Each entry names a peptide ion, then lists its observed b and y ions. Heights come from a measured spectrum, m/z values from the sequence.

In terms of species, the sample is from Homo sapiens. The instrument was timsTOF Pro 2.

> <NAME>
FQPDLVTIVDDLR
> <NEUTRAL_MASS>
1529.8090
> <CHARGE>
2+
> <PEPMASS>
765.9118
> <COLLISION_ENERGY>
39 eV
MZ | RA | label
--- | --- | ---
276.134 | 448 | b(2)
403.230 | 452 | y(3)
518.257 | 371 | y(4)
617.325 | 611 | y(5)
700.366 | 534 | b(6)
730.409 | 570 | y(6)
831.457 | 1000 | y(7)
930.525 | 362 | y(8)
1013.567 | 493 | b(9)
1043.609 | 271 | y(9)
1255.689 | 371 | y(11)

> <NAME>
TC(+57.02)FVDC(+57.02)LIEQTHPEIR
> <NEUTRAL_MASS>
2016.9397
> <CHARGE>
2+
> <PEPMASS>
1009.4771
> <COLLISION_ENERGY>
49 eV
MZ | RA | label
--- | --- | ---
262.086 | 174 | b(2)
288.203 | 248 | y(2)
409.154 | 279 | b(3)
417.246 | 179 | y(3)
508.222 | 336 | b(4)
514.298 | 1000 | y(4)
623.249 | 172 | b(5)
651.357 | 134 | y(5)
752.405 | 262 | y(6)
783.280 | 84 | b(6)
880.464 | 193 | y(7)
896.364 | 187 | b(7)
1009.448 | 62 | b(8)
1009.506 | 251 | y(8)
1122.590 | 321 | y(9)
1138.491 | 90 | b(9)
1235.674 | 94 | y(10)
1266.549 | 70 | b(10)
1367.597 | 86 | b(11)
1395.705 | 94 | y(11)
1504.656 | 33 | b(12)
1510.732 | 69 | y(12)
1609.800 | 72 | y(13)

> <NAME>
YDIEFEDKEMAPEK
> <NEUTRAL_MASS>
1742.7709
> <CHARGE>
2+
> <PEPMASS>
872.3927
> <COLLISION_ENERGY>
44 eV
MZ | RA | label
--- | --- | ---
276.155 | 543 | y(2)
279.098 | 708 | b(2)
373.208 | 808 | y(3)
392.182 | 247 | b(3)
444.245 | 571 | y(4)
521.224 | 493 | b(4)
575.286 | 722 | y(5)
668.293 | 530 | b(5)
704.328 | 329 | y(6)
797.335 | 91 | b(6)
832.423 | 452 | y(7)
912.362 | 192 | b(7)
947.450 | 511 | y(8)
1040.457 | 306 | b(8)
1076.493 | 562 | y(9)
1169.500 | 338 | b(9)
1223.561 | 1000 | y(10)
1300.540 | 251 | b(10)
1352.604 | 507 | y(11)
1371.577 | 311 | b(11)

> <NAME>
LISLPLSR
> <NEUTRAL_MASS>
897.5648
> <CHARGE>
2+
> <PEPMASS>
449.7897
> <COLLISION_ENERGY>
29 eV
MZ | RA | label
--- | --- | ---
227.175 | 313 | b(2)
262.151 | 358 | y(2)
375.235 | 221 | y(3)
472.288 | 618 | y(4)
585.372 | 292 | y(5)
672.404 | 1000 | y(6)
785.488 | 239 | y(7)

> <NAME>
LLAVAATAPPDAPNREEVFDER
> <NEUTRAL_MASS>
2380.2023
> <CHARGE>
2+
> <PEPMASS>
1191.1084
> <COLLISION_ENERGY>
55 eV
MZ | RA | label
--- | --- | ---
304.162 | 783 | y(2)
539.355 | 650 | b(6)
640.403 | 639 | b(7)
665.325 | 311 | y(5)
711.440 | 456 | b(8)
794.368 | 289 | y(6)
1193.555 | 1000 | y(9)
1361.644 | 156 | y(11)

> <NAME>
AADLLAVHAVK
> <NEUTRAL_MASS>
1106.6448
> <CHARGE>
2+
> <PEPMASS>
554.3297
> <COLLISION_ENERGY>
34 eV
MZ | RA | label
--- | --- | ---
258.108 | 447 | b(3)
317.218 | 226 | y(3)
371.193 | 490 | b(4)
454.277 | 486 | y(4)
484.277 | 1000 | b(5)
553.346 | 197 | y(5)
624.383 | 466 | y(6)
737.467 | 577 | y(7)
850.551 | 731 | y(8)
965.578 | 264 | y(9)